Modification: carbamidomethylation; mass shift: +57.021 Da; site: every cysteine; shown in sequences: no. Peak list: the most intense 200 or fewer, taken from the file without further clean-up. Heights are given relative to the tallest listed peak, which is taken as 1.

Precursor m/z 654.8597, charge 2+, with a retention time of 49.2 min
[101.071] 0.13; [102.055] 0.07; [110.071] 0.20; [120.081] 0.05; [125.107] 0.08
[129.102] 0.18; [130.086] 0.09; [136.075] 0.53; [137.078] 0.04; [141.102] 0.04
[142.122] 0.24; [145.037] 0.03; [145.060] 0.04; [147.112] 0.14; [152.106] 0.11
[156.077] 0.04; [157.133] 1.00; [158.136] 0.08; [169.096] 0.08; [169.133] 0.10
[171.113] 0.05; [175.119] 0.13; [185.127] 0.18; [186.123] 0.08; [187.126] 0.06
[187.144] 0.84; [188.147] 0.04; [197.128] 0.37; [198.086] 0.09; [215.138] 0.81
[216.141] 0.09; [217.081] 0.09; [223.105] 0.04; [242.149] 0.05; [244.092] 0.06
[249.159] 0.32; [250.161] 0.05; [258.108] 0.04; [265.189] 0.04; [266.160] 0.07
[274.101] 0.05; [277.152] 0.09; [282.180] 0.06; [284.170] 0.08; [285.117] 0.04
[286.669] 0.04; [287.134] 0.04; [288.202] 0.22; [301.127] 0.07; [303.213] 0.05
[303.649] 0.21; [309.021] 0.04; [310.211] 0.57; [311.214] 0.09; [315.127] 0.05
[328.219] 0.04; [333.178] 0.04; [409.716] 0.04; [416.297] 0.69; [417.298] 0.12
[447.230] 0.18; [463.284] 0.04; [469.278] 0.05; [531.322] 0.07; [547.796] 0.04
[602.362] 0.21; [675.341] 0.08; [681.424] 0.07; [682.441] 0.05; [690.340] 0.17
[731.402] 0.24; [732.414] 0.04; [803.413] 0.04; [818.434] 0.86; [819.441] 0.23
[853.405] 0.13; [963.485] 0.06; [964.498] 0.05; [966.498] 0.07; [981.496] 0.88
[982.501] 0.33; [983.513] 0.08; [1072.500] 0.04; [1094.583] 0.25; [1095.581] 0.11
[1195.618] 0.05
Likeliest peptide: LTIYSEADLRK - 99%
PTMs: none | Chemical formula: C58H97N15O19 | Calculated mass: 1307.7085 Da | Error: -2.8 ppm | Species: Homo sapiens | Measured neutral mass: 1307.705 Da | Order taken from the database: none
Assignments:
  981.496 y8
  818.434 y7
  187.144 a2
  215.138 b2
  416.297 y3
  310.211 b3-18
  136.075 imm(Y)
  197.128 b2-18
  982.501 y8+i
  249.159 int(IY-28)
  1094.583 y9
  731.402 y6
  819.441 y7+i
  602.362 y5
  129.102 y1-18
  147.112 y1
  417.298 y3+i
  1095.581 y9+i
  217.081 int(SE)
  216.141 b2+i
  277.152 int(IY)
  311.214 b3-18+i
  130.086 y1-17
  983.513 y8+2i
  102.055 imm(E)
  531.322 y4
  963.485 y8-18
  1195.618 y10
  303.213 y2
  250.161 int(IY-28)+i
  409.716 y7(2+)
  188.147 a2+i
  547.796 y9(2+)
  328.219 b3
  137.078 imm(Y)+i

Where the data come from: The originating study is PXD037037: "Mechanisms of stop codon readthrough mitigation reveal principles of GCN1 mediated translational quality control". The study covers Caenorhabditis elegans and Homo sapiens. The peptides come from proteins digested with trypsin. Fragmentation by HCD; spectra measured on Q Exactive HF.